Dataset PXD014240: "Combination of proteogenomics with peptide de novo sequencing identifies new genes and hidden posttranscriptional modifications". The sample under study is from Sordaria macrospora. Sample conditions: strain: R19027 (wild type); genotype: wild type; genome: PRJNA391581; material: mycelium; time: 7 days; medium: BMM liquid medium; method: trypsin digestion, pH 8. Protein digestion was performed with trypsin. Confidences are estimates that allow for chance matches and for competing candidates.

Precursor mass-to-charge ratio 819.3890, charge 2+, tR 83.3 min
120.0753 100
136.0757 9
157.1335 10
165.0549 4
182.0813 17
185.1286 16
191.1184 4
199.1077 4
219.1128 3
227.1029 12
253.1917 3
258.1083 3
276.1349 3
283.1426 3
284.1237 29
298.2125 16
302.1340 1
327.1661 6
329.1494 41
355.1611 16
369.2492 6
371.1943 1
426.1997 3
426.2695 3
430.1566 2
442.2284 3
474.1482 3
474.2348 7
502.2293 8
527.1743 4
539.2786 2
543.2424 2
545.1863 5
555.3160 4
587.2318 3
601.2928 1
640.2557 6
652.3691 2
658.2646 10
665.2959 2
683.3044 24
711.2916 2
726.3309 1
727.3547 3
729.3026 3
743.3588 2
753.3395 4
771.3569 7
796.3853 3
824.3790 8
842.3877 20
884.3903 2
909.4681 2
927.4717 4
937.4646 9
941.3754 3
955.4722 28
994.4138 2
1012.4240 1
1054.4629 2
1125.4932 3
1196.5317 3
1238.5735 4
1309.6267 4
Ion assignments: 136.0757 imm Y, 157.1335 a2+, 182.0813 y1+, 185.1286 b2+, 191.1184 internal AF-CO, 199.1077 internal PE-CO, 219.1128 internal AF, 227.1029 internal PE, 258.1083 internal AGE, 276.1349 internal GAF, 284.1237 internal PEG, 298.2125 b3+, 329.1494 y2+, 355.1611 internal PEGA, 369.2492 b4+, 371.1943 internal LAGE, 426.2695 b5+, 502.2293 internal PEGAF, 555.3160 b6+, 665.2959 y6-H2O+, 683.3044 y6+, 727.3547 b8+, 796.3853 y7+, 824.3790 b9-H2O+, 842.3877 b9+, 927.4717 a10+, 937.4646 b10-H2O+, 955.4722 b10+, 1309.6267 b14+
Interpretation: AILAGEGDDLPEGAFY, 0.99
PTMs: none; Elemental formula: C74H108N16O26; Monoisotopic mass: 1636.7621 Da; Share of listed intensity explained: 60%; Cleavages seen: 10 of 15; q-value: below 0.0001; Observed mass: 1636.763 Da; Termini: one end was not made by the enzyme